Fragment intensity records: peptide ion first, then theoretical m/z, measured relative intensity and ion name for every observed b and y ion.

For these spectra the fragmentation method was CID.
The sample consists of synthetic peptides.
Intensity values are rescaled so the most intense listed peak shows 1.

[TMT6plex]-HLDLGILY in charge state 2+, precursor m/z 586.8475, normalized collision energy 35
{182.081, 0.02}[y1] {295.165, 0.27}[y2] {383.226, 0.23}[b5²⁺]
{439.768, 1.00}[b6²⁺] {465.271, 0.01}[y4] {480.313, 0.01}[b2]
{496.311, 0.81}[b7²⁺] {595.340, 0.03}[b3] {708.424, 0.05}[b4]
{765.446, 0.19}[b5] {878.530, 0.80}[b6] {991.614, 0.04}[b7]

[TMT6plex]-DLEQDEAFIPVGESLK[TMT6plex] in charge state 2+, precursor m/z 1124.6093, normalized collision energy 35
{345.197, 0.02}[b1] {376.276, 0.05}[y1] {458.281, 0.02}[b2]
{489.360, 0.02}[y2] {576.392, 0.07}[y3] {587.324, 0.07}[b3]
{705.434, 0.02}[y4] {715.382, 0.04}[b4] {762.456, 0.13}[y5]
{830.409, 0.32}[b5] {831.451, 0.08}[y13²⁺] {861.524, 0.02}[y6]
{958.577, 1.00}[y7] {959.452, 0.41}[b6] {1030.489, 0.16}[b7]
{1071.661, 0.14}[y8] {1177.557, 0.42}[b8] {1218.729, 0.08}[y9]
{1289.767, 0.11}[y10] {1290.641, 0.55}[b9] {1418.809, 0.13}[y11]
{1486.763, 0.04}[b11] {1533.836, 0.02}[y12] {1661.895, 0.02}[y13]
{1672.827, 0.02}[b13] {1872.943, 0.01}[b15] {1904.021, 0.02}[y15]

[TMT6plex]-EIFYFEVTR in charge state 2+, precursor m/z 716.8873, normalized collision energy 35
{276.167, 0.03}[y2] {359.213, 0.45}[b1] {375.235, 0.28}[y3]
{472.297, 0.30}[b2] {504.278, 0.05}[y4] {619.365, 0.37}[b3]
{651.346, 0.14}[y5] {782.429, 0.61}[b4] {814.409, 0.28}[y6]
{929.497, 0.37}[b5] {961.478, 0.68}[y7] {1058.540, 1.00}[b6]
{1074.562, 0.65}[y8] {1157.608, 0.32}[b7] {1258.656, 0.18}[b8]

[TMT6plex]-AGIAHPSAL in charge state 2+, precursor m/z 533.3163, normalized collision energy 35
{203.139, 0.01}[y2] {290.171, 0.02}[y3] {340.208, 0.20}[b5²⁺]
{387.224, 0.57}[y4] {388.734, 0.13}[b6²⁺] {432.250, 0.28}[b7²⁺]
{467.769, 0.23}[b8²⁺] {471.313, 0.06}[b3] {524.283, 0.26}[y5]
{542.350, 0.22}[b4] {679.409, 1.00}[b5]

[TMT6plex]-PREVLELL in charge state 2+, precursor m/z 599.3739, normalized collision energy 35
{245.186, 0.04}[y2] {356.221, 0.04}[b4²⁺] {412.763, 0.10}[b5²⁺]
{477.285, 1.00}[b6²⁺] {483.324, 0.02}[b2] {533.827, 0.97}[b7²⁺]
{586.381, 0.01}[y5] {612.367, 0.02}[b3] {711.435, 0.04}[b4]
{824.519, 0.09}[b5] {953.562, 0.27}[b6] {1066.646, 0.05}[b7]

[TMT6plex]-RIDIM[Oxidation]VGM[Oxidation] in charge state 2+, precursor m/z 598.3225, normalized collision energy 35
{223.075, 0.13}[y2] {322.143, 0.18}[y3] {364.237, 0.13}[b4²⁺]
{386.271, 0.11}[b1] {437.755, 0.34}[b5²⁺] {469.179, 0.12}[y4]
{487.289, 0.45}[b6²⁺] {499.355, 0.09}[b2] {515.799, 0.92}[b7²⁺]
{582.263, 0.43}[y5] {614.382, 1.00}[b3] {697.290, 0.01}[y6]
{727.466, 0.15}[b4] {810.374, 0.06}[y7] {874.502, 0.14}[b5]
{973.570, 0.13}[b6] {1030.592, 0.22}[b7]

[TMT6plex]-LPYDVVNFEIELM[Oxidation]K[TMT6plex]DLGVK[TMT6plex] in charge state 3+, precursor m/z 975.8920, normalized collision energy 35
{343.254, 0.19}[b1] {376.276, 0.10}[y1] {532.366, 0.10}[y3]
{645.450, 0.29}[y4] {689.431, 0.05}[y8²⁺] {718.397, 0.24}[b4]
{760.477, 0.05}[y5] {817.466, 0.05}[b5] {916.534, 0.10}[b6]
{948.549, 0.14}[y12²⁺] {1055.105, 0.05}[y14²⁺] {1104.639, 0.29}[y15²⁺]
{1141.113, 0.29}[b15²⁺] {1197.655, 0.05}[b16²⁺] {1243.684, 0.10}[y17²⁺]
{1275.700, 0.10}[b18²⁺] {1292.211, 1.00}[y18²⁺] {1306.688, 0.05}[b9]

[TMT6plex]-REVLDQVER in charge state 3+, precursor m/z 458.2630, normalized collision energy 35
{175.119, 0.11}[y1] {193.639, 0.03}[b1²⁺] {258.161, 0.05}[b2²⁺]
{304.162, 0.03}[y2] {307.695, 0.02}[b3²⁺] {364.237, 0.03}[b4²⁺]
{386.271, 0.05}[b1] {403.230, 0.06}[y3] {421.750, 1.00}[b5²⁺]
{485.780, 0.17}[b6²⁺] {515.314, 0.02}[b2] {531.289, 0.41}[y4]
{535.314, 0.09}[b7²⁺] {599.835, 0.47}[b8²⁺] {614.382, 0.01}[b3]
{646.315, 0.10}[y5] {759.400, 0.02}[y6] {842.493, 0.02}[b5]
{858.468, 0.02}[y7] {970.552, 0.01}[b6]

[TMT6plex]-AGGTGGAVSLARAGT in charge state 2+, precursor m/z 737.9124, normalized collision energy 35
{248.124, 0.04}[y3] {301.207, 0.07}[b1] {358.229, 0.06}[b2]
{387.727, 0.03}[y8²⁺] {404.225, 0.02}[y4] {415.250, 0.05}[b3]
{423.246, 0.02}[y9²⁺] {475.262, 0.04}[y5] {480.267, 0.02}[y11²⁺]
{516.298, 0.07}[b4] {530.791, 0.03}[y12²⁺] {559.302, 0.03}[y13²⁺]
{573.319, 0.12}[b5] {587.812, 0.03}[y14²⁺] {588.346, 0.04}[y6]
{614.354, 0.34}[b12²⁺] {630.341, 0.94}[b6] {649.873, 0.18}[b13²⁺]
{675.378, 0.12}[y7] {678.383, 1.00}[b14²⁺] {701.378, 0.32}[b7]
{774.447, 0.05}[y8] {800.446, 0.15}[b8] {845.484, 0.17}[y9]
{887.478, 0.10}[b9] {902.505, 0.04}[y10] {959.527, 0.10}[y11]
{1000.562, 0.04}[b10] {1060.575, 0.03}[y12] {1071.600, 0.05}[b11]
{1117.596, 0.06}[y13] {1174.617, 0.13}[y14] {1227.701, 0.03}[b12]
{1298.738, 0.01}[b13]

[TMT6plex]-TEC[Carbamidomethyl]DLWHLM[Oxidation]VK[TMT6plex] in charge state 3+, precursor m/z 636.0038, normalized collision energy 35
{331.218, 0.02}[b1] {368.235, 0.01}[y4²⁺] {376.276, 0.19}[y1]
{460.260, 0.02}[b2] {475.344, 0.14}[y2] {529.805, 0.09}[y6²⁺]
{586.347, 1.00}[y7²⁺] {620.291, 0.02}[b3] {622.380, 0.19}[y3]
{642.816, 0.09}[b8²⁺] {643.860, 0.02}[y8²⁺] {716.334, 0.16}[b9²⁺]
{723.875, 0.02}[y9²⁺] {735.464, 0.42}[y4] {765.868, 0.07}[b10²⁺]
{848.402, 0.15}[b5] {872.523, 0.04}[y5] {1034.481, 0.22}[b6]
{1171.686, 0.02}[y7]

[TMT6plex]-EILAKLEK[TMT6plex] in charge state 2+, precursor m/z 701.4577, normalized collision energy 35
{359.213, 0.49}[b1] {376.276, 0.40}[y1] {472.297, 0.82}[b2]
{513.823, 0.07}[b7²⁺] {585.381, 0.82}[b3] {618.402, 0.01}[y3]
{656.418, 0.03}[b4] {817.534, 1.00}[y5] {930.619, 0.82}[y6]
{1026.640, 0.23}[b7] {1043.703, 0.51}[y7]

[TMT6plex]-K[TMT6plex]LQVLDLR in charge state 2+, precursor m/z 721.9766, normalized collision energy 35
{288.203, 0.52}[y2] {464.323, 0.01}[b4²⁺] {578.379, 0.12}[b6²⁺]
{587.428, 0.05}[b1] {615.382, 0.01}[y5] {634.921, 0.05}[b7²⁺]
{700.512, 0.06}[b2] {743.441, 0.01}[y6] {828.571, 0.03}[b3]
{856.525, 0.04}[y7] {927.639, 0.03}[b4] {1040.723, 0.03}[b5]
{1155.750, 1.00}[b6] {1268.834, 0.04}[b7]